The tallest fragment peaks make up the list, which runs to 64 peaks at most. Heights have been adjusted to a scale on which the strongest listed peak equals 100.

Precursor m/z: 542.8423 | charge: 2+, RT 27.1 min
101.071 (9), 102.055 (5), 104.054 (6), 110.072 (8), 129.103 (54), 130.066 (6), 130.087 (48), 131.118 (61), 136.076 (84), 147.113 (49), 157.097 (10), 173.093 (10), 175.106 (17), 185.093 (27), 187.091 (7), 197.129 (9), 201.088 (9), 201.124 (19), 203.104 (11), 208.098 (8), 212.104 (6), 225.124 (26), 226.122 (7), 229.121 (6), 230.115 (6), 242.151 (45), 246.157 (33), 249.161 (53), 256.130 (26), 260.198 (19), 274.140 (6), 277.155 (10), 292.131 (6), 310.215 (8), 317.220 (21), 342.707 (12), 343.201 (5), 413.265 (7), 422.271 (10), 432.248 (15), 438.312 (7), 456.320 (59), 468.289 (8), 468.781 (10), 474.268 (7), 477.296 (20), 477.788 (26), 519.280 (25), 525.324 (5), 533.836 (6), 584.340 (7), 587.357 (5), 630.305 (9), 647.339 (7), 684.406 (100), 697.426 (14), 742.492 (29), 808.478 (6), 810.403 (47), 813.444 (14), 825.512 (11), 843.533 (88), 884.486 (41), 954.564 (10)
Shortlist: {"LQTGTKPVLK": "99%"}
Mods: none
Chemical formula: C49H89N13O14
Monoisotopic mass: 1083.6652 Da
Mass error: +4.5 ppm
Matched intensity: 39%
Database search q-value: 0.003
Species: Saccharomyces cerevisiae
Observed mass: 1083.670 Da
Labelled peaks:
101.071 9 imm Q
102.055 5 unknown
104.054 6 unknown
110.072 8 unknown
129.103 54 y1-H2O
130.066 6 unknown
130.087 48 y1-NH3
131.118 61 unknown
136.076 84 unknown
147.113 49 y1
157.097 10 unknown
173.093 10 unknown
175.106 17 unknown
185.093 27 unknown
187.091 7 unknown
197.129 9 unknown
201.088 9 unknown
201.124 19 unknown
203.104 11 unknown
208.098 8 unknown
212.104 6 unknown
225.124 26 b2-NH3
226.122 7 unknown
229.121 6 unknown
230.115 6 unknown
242.151 45 b2
246.157 33 unknown
249.161 53 unknown
256.130 26 unknown
260.198 19 y2
274.140 6 unknown
277.155 10 unknown
292.131 6 unknown
310.215 8 int(PVL)
317.220 21 unknown
342.707 12 unknown
343.201 5 b3
413.265 7 y8-H2O++
422.271 10 y8++
432.248 15 unknown
438.312 7 y4-H2O
456.320 59 y4
468.289 8 unknown
468.781 10 unknown
474.268 7 unknown
477.296 20 y9-H2O++
477.788 26 y9-NH3++
519.280 25 unknown
525.324 5 unknown
533.836 6 precursor-H2O++
584.340 7 unknown
587.357 5 unknown
630.305 9 unknown
647.339 7 unknown
684.406 100 unknown
697.426 14 unknown
742.492 29 y7
808.478 6 unknown
810.403 47 unknown
813.444 14 unknown
825.512 11 unknown
843.533 88 y8
884.486 41 unknown
954.564 10 y9-NH3

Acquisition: The sample was obtained from Saccharomyces cerevisiae. Conditions of this sample: material: mitochondria; genotype: fmp40 deletion; method: Orbitrap Exploris 480, DDA positive mode. Enzyme used for proteolysis: trypsin. Fragmented using HCD.